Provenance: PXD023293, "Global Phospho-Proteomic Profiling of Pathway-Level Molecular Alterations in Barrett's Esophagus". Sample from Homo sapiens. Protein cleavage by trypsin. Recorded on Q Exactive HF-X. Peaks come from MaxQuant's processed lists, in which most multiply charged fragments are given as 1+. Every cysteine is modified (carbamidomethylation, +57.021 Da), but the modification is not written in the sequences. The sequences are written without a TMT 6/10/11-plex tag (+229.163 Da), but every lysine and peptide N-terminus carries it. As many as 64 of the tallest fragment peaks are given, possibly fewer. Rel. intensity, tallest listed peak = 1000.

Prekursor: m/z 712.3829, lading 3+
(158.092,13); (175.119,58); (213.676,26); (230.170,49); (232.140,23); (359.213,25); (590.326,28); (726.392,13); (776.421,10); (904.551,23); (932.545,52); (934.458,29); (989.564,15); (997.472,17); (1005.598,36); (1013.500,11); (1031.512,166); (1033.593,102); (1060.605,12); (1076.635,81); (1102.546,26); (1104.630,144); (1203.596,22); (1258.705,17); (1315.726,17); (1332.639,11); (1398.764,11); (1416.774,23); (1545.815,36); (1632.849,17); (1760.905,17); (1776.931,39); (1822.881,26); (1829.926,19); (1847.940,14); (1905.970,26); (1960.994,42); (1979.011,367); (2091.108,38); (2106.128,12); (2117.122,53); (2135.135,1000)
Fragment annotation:
175.119,y1
590.326,y5
934.458,y9
1031.512,y10
1102.546,y11
1203.596,y12
1332.639,y13
1776.931,y15
359.213,b1
932.545,b4
1033.593,b5
1104.630,b6
1258.705,b8
1315.726,b9
1416.774,b10
1545.815,b11
1632.849,b12
1760.905,b13
1847.940,b14
158.092,y1-NH3
1013.500,y10-H2O
1398.764,b10-H2O
1829.926,b14-H2O
904.551,a4
1005.598,a5
1076.635,a6
2135.135,precursor
230.170,cleaved tag
Candidate sequences:
1. ESKETAPGGTESQSLR: 99%
Mods: only the fixed ones
Elemental formula: C83[13C]8H153N23[15N]2O33
Precursor error: -0.1 ppm
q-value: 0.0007
Protein: Rho GTPase-activating protein 18 (ARHGAP18, Q8N392)
Species: Homo sapiens
Order not shown by the fragments: S2-K3